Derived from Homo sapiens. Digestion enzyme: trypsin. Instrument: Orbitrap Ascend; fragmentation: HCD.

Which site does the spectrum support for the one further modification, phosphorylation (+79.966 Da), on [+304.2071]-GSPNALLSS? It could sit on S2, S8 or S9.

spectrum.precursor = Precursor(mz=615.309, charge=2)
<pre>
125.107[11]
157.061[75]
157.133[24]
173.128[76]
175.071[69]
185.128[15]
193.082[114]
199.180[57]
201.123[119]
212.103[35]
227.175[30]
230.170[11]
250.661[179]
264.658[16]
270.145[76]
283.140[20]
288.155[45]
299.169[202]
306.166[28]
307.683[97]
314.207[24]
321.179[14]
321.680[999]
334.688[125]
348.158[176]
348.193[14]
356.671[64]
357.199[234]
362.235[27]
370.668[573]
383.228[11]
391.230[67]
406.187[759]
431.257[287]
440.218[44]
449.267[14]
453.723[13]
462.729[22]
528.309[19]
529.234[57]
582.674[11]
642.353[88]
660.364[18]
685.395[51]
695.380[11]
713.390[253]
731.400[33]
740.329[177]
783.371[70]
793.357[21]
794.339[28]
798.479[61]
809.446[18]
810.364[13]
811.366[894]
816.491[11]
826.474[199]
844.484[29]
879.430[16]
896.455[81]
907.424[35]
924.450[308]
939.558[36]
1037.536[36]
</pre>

b_4 at 740.329, b_5 at 811.366 and b_6 at 924.450: consistent with S2, not with S8. b_4 at 740.329, b_5 at 811.366 and b_6 at 924.450 can be explained by S2 but not by S9. The peptide is [+304.2071]-GS[+79.9663]PNALLSS, with the modification on S2.

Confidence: 0.99
Fragment annotation:
ion	m/z
y_2	193.082
y_3	306.166
b_1	362.235
b_2	529.234
b_4	740.329
b_5	811.366
b_6	924.450
b_7	1037.536
y_2-H2O	175.071
y_3-H2O	288.155
b_2-H3PO4	431.257
b_3-H3PO4	528.309
b_4-H3PO4	642.353
b_5-H3PO4	713.390
b_5-H2O	793.357
b_5-NH3	794.339
b_6-H3PO4	826.474
b_6-NH3	907.424
b_7-H3PO4	939.558
a_5	783.371
a_6	896.455
PNA internal	283.140
NAL internal	299.169
LLS internal	314.207